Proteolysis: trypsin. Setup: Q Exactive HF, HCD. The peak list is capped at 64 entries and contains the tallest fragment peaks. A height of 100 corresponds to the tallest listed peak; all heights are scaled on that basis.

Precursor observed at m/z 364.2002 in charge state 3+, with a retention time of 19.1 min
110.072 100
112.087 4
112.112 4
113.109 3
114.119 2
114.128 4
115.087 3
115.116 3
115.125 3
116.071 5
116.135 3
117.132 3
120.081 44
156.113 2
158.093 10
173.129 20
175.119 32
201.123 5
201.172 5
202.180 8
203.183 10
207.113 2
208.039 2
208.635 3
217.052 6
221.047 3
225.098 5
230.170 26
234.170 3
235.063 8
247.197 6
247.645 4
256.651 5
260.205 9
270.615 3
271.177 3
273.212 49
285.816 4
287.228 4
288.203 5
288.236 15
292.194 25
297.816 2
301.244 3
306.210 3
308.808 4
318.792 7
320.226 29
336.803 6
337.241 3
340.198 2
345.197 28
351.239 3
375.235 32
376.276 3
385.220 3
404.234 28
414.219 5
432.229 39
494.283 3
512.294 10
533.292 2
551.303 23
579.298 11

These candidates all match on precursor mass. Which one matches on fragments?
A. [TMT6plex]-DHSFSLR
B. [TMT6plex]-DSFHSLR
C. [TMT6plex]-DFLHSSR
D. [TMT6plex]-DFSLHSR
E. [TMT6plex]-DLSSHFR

B. For the b and y ions, the match counts are 4 for A, 8 for B, 2 for C, 5 for D and 2 for E.

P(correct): 99%
What each peak is: 110.072 -> immonium H; 112.087 -> immonium R-NH3; 120.081 -> immonium F; 158.093 -> y1-NH3; 173.129 -> internal SL-CO; 175.119 -> y1; 201.123 -> internal SL; 225.098 -> internal HS; 230.170 -> whole tag; 247.645 -> y4-H2O²⁺; 256.651 -> y4²⁺; 271.177 -> y2-NH3; 288.203 -> y2; 345.197 -> b1; 375.235 -> y3; 404.234 -> a2; 414.219 -> b2-H2O; 432.229 -> b2; 494.283 -> y4-H2O; 512.294 -> y4; 551.303 -> a3; 579.298 -> b3